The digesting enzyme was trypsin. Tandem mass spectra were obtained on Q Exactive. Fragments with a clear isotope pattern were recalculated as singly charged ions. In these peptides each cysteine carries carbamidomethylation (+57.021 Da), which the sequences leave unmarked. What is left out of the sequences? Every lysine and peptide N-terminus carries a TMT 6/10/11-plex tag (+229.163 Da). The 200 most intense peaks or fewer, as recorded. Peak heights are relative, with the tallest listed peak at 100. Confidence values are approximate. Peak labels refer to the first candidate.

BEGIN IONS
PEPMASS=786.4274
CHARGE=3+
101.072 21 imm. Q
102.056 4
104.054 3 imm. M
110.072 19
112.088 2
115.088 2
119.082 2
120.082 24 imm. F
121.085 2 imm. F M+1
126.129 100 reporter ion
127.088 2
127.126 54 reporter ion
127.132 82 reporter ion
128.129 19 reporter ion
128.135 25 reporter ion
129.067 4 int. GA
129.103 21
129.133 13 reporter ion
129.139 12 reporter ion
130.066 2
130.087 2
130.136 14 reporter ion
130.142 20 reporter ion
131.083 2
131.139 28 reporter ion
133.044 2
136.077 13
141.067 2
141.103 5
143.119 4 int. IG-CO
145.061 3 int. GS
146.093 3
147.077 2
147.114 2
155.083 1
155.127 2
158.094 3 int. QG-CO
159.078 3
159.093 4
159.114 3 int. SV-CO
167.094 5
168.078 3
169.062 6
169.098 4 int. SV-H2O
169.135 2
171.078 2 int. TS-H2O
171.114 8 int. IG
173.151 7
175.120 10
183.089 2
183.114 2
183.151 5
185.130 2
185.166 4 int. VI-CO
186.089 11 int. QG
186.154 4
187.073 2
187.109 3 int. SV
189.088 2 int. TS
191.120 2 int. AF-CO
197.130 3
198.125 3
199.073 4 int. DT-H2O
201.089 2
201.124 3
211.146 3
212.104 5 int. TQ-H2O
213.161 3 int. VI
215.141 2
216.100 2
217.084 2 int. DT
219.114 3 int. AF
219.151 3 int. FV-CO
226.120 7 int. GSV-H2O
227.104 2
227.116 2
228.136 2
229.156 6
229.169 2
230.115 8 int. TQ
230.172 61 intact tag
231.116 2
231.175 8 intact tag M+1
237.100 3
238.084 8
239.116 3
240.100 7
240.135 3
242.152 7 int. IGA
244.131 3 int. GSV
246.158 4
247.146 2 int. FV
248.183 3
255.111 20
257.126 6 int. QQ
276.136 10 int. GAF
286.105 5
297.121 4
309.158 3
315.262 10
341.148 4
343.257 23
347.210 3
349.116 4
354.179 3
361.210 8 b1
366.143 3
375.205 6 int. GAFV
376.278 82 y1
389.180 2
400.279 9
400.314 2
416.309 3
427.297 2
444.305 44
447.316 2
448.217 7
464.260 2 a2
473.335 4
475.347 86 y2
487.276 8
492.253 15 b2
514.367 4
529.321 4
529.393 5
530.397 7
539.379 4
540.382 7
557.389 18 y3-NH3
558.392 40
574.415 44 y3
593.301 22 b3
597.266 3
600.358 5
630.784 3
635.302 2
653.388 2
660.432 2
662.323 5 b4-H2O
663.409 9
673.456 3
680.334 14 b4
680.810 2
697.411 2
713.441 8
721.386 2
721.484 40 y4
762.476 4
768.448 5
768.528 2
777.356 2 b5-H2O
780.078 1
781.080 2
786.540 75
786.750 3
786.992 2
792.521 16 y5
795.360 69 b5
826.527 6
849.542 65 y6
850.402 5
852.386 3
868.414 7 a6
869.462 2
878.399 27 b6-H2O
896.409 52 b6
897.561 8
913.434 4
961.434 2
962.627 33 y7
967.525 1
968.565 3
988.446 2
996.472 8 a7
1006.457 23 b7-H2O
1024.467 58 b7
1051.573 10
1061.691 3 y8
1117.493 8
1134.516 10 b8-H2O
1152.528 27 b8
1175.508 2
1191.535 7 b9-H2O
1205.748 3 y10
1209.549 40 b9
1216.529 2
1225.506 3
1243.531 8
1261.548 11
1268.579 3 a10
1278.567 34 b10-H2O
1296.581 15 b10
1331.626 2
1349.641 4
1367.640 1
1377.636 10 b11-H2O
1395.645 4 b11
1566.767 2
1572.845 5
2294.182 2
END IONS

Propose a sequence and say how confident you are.
MMTSDTQQGSVIGAFVVK
Estimated confidence: confident

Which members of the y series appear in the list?
y1, y2, y3, y4, y5, y6, y7, y8 and y10.

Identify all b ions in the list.
b1, b2, b3, b4, b5, b6, b7, b8, b9, b10 and b11.

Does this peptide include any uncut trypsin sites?
Missed sites: 0.